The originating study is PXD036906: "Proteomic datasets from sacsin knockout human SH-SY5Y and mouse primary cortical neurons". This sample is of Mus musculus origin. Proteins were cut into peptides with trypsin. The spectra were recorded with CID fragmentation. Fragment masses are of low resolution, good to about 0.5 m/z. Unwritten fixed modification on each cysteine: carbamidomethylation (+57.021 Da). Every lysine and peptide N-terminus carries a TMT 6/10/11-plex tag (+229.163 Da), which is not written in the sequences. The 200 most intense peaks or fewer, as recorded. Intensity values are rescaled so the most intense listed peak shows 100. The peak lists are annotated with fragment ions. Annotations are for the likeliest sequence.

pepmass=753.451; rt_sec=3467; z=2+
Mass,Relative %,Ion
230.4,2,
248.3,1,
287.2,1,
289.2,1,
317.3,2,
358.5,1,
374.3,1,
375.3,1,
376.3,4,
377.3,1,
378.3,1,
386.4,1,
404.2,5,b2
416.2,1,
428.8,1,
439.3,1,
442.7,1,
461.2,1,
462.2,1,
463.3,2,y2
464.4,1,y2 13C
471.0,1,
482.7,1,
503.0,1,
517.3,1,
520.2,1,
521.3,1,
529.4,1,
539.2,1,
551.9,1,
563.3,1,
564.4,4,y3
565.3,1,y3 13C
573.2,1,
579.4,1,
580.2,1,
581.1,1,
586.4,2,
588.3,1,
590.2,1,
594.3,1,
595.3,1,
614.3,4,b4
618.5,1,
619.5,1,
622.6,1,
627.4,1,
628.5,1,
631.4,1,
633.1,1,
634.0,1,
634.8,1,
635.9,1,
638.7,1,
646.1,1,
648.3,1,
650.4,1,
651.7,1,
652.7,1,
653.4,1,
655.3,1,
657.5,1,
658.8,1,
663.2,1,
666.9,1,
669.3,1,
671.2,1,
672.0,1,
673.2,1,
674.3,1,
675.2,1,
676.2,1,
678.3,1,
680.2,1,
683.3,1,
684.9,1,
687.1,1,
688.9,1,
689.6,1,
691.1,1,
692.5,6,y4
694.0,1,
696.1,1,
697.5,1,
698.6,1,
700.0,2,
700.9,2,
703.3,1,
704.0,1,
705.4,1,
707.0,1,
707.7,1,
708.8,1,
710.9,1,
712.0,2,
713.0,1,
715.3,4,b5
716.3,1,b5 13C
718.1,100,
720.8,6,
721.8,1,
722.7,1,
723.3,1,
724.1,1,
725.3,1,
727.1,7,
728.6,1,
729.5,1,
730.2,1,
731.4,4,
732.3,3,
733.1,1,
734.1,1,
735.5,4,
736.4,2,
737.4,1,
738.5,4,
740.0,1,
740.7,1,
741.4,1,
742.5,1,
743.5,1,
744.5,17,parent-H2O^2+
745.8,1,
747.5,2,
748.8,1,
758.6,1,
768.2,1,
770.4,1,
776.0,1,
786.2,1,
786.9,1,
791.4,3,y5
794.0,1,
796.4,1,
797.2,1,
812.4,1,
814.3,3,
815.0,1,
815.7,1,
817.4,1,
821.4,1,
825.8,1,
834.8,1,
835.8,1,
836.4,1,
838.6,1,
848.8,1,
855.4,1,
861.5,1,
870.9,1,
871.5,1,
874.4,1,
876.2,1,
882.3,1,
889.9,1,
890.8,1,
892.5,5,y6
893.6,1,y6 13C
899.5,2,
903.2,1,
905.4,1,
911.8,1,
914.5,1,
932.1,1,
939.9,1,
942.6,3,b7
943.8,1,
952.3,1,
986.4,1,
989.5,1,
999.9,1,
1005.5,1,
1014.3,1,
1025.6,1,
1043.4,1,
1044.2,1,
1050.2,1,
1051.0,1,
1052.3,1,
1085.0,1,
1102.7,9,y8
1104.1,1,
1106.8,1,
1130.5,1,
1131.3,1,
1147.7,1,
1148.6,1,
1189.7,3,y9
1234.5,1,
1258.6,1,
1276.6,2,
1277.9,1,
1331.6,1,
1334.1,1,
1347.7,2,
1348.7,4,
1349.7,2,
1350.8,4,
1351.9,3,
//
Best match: SSPITVQTSK
Chance of being right: 99%
Chemical formula: C60[13C]8H118N14[15N]2O21 | Bonds covered: 7 of 9 | Protein match: Integrator complex subunit 12 (Ints12, Q9D168) | Residues: 126-135 | Order not shown by the fragments: P3-I4, S9-K10